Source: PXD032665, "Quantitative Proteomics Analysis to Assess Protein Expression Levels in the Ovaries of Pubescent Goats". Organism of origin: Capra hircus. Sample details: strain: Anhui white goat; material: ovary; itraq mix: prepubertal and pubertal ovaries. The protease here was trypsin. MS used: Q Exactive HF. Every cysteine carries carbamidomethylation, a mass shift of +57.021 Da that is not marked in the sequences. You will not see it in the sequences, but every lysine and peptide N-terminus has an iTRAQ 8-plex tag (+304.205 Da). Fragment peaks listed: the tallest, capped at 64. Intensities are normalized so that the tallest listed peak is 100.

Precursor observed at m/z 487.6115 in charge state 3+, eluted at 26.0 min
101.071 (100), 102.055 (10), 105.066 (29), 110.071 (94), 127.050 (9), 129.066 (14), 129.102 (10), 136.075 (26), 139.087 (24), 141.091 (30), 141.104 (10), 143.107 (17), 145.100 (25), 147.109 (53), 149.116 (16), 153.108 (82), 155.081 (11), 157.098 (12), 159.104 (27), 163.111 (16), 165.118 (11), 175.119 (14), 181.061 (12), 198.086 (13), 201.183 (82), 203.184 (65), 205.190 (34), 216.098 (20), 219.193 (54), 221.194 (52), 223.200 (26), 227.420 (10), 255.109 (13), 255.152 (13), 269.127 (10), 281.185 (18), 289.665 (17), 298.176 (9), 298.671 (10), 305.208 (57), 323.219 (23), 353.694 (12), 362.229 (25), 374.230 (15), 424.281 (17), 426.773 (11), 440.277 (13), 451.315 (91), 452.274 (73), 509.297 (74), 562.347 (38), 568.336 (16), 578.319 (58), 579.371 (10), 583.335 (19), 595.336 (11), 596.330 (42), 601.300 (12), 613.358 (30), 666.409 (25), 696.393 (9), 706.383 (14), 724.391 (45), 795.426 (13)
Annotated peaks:
101.071: immonium Q
305.208: whole tag
424.281: a_1
451.315: y_1
452.274: b_1
509.297: b_2
562.347: y_2-NH3
568.336: a_3
578.319: b_3-H2O
579.371: y_2
596.330: b_3
666.409: y_3
696.393: a_4
706.383: b_4-H2O
724.391: b_4
795.426: b_5
Top candidate: FGSQASQK, near certain, 99%
Elemental formula: C50[13C]14H105N17[15N]2O19
Share of listed intensity explained: 37%
Bonds covered: 7 of 7
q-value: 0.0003
Precursor neutral mass: 1459.813 Da